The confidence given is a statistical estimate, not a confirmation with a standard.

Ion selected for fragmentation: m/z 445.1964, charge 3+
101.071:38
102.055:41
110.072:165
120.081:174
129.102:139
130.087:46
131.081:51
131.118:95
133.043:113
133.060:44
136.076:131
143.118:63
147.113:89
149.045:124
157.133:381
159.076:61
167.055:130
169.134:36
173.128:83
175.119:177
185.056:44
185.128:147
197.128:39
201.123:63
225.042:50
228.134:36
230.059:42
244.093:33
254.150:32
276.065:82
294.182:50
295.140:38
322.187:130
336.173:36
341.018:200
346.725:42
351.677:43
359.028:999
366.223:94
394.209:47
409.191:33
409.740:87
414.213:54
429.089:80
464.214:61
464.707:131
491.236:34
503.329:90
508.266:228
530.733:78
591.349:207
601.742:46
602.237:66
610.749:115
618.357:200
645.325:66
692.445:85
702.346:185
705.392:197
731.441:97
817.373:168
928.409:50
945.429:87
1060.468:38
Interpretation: IC[Carbamidomethyl]DQDGHWFR - 99%
Chemical formula: C58H80N18O17S
Calculated monoisotopic mass: 1332.5670 Da
Mass error: +0.3 ppm
Explained intensity: 32%
Bonds covered: 9 of 9
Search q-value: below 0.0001
Source protein: Calcitonin gene-related peptide type 1 receptor (Calcrl, Q9R1W5)
Location: 103-112
Taxon: Mus musculus
Marked peaks: 101.071 immonium Q; 110.072 immonium H; 120.081 immonium F; 133.043 immonium C(cam); 175.119 y1; 322.187 y2; 351.677 y5^2; 409.191 y6^2; 464.214 y7-H2O^2; 464.707 y7-NH3^2; 491.236 y3-NH3; 508.266 y3; 530.733 y8^2; 601.742 y9-H2O^2; 602.237 y9-NH3^2; 610.749 y9^2; 645.325 y4; 702.346 y5; 817.373 y6; 928.409 y7-NH3; 945.429 y7; 1060.468 y8

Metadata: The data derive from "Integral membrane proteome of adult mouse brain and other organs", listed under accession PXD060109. Derived from Mus musculus. Sample conditions: genotype: wild type; material: lung; extract: integral membrane fraction (carbonate-extracted); time: adult. The digesting enzyme was trypsin.